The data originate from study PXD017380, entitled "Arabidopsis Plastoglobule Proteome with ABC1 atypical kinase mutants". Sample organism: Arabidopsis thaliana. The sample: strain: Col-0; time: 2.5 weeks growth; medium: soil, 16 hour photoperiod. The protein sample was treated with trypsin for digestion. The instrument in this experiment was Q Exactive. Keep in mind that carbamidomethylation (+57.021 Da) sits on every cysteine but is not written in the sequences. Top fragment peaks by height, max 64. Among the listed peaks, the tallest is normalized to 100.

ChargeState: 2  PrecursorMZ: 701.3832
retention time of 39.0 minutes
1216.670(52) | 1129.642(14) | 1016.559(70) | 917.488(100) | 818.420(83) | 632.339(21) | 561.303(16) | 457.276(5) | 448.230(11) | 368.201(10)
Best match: GQSLVVWAISEGR, 0.99
Mods: none; Monoisotopic mass: 1400.7412 Da; Explained intensity: 93%; Bonds covered: 7 of 12; Residues whose order the peaks leave open: G1-Q2, I9-R13
Fragment ions:
1216.670(52) <y11> | 1129.642(14) <y10> | 1016.559(70) <y9> | 917.488(100) <y8> | 818.420(83) <y7> | 632.339(21) <y6> | 561.303(16) <y5> | 457.276(5) <n/a> | 448.230(11) <n/a> | 368.201(10) <n/a>